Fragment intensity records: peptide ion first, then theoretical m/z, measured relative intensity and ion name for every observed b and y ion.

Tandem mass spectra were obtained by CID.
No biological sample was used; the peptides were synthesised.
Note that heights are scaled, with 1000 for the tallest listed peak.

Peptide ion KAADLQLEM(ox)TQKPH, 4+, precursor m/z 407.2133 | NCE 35
127.0684 = 1 y2++ | 136.0919 = 2 b3++ | 156.0768 = 114 y1 | 170.4325 = 1 y4+++ | 191.1159 = 1 y3++
200.1394 = 3 b2 | 204.1151 = 1 y5+++ | 250.1474 = 12 b5++ | 253.1269 = 5 y6+++ | 253.1295 = 5 y2
255.1452 = 2 y4++ | 271.1765 = 8 b3 | 296.1411 = 6 y7+++ | 305.6690 = 18 y5++ | 314.1767 = 150 b6++
333.8358 = 90 y8+++ | 370.7187 = 63 b7++ | 376.5220 = 41 y9+++ | 379.1867 = 15 y6++ | 381.2245 = 11 y3
386.2034 = 129 b4 | 414.2167 = 36 y10+++ | 435.2400 = 31 b8++ | 443.7080 = 147 y7++ | 476.2380 = 18 y12+++
490.9255 = 32 b13+++ | 499.2875 = 178 b5 | 500.2500 = 1000 y8++ | 508.7577 = 11 b9++ | 509.2831 = 5 y4
559.2816 = 2 b10++ | 564.2793 = 64 y9++ | 610.3307 = 10 y5 | 623.3108 = 18 b11++ | 627.3461 = 53 b6
678.3348 = 2 y11++ | 687.3583 = 1 b12++ | 740.4301 = 1 b7 | 749.3719 = 1 y13++ | 757.3661 = 1 y6
869.4727 = 1 b8 | 886.4088 = 1 y7 | 1016.5081 = 1 b9

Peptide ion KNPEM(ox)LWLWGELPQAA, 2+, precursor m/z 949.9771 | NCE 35
289.1506 = 4 y3 | 340.1979 = 5 b3 | 386.2034 = 555 y4 | 469.2405 = 31 b4 | 499.2875 = 138 y5
616.2759 = 21 b5 | 628.3301 = 12 y6 | 636.3157 = 6 b10++ | 685.3515 = 148 y7 | 700.8370 = 27 b11++
729.3600 = 102 b6 | 757.3790 = 59 b12++ | 805.9054 = 64 b13++ | 869.9347 = 528 b14++ | 871.4308 = 287 y8
905.4532 = 542 b15++ | 915.4393 = 240 b7 | 984.5149 = 161 y9 | 1028.5233 = 289 b8 | 1170.5942 = 81 y10
1214.6027 = 455 b9 | 1271.6241 = 74 b10 | 1283.6783 = 30 y11 | 1400.6667 = 194 b11 | 1430.7137 = 21 y12
1513.7509 = 1000 b12 | 1559.7562 = 8 y13 | 1610.8036 = 11 b13 | 1656.8091 = 118 y14

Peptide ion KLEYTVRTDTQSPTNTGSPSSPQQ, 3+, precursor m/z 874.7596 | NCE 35
242.1863 = 1 b2 | 267.6497 = 1 b4++ | 275.1350 = 4 y2 | 318.1736 = 1 b5++ | 372.1878 = 174 y3
445.7584 = 10 b7++ | 459.2198 = 43 y4 | 496.2822 = 5 b8++ | 534.2922 = 4 b4 | 546.2518 = 5 y5
553.7957 = 31 b9++ | 604.3195 = 13 b10++ | 635.3399 = 5 b5 | 643.3046 = 283 y6 | 668.3488 = 125 b11++
711.8648 = 212 b12++ | 730.3366 = 36 y7 | 734.4083 = 16 b6 | 760.3912 = 13 b13++ | 787.3581 = 66 y8
810.9150 = 84 b14++ | 888.4058 = 52 y9 | 890.5094 = 9 b7 | 918.4603 = 83 b16++ | 944.9352 = 13 y18++
946.9711 = 103 b17++ | 990.4871 = 842 b18++ | 991.5571 = 246 b8 | 994.4694 = 6 y19++ | 1002.4487 = 21 y10
1039.0134 = 28 b19++ | 1044.9933 = 12 y20++ | 1082.5294 = 211 b20++ | 1103.4963 = 18 y11 | 1106.5841 = 17 b9
1126.0455 = 528 b21++ | 1126.5249 = 1000 y21++ | 1174.5719 = 47 b22++ | 1191.0463 = 6 y22++ | 1200.5491 = 127 y12
1207.6317 = 6 b10 | 1238.6012 = 527 b23++ | 1247.5883 = 7 y23++ | 1287.5812 = 79 y13 | 1335.6903 = 9 b11
1415.6398 = 6 y14 | 1422.7223 = 7 b12 | 1516.6874 = 8 y15 | 1519.7751 = 1 b13 | 1620.8228 = 1 b14
1631.7144 = 1 y16 | 1732.7621 = 3 y17 | 1734.8657 = 1 b15 | 1835.9133 = 1 b16 | 1892.9348 = 1 b17
1979.9669 = 1 b18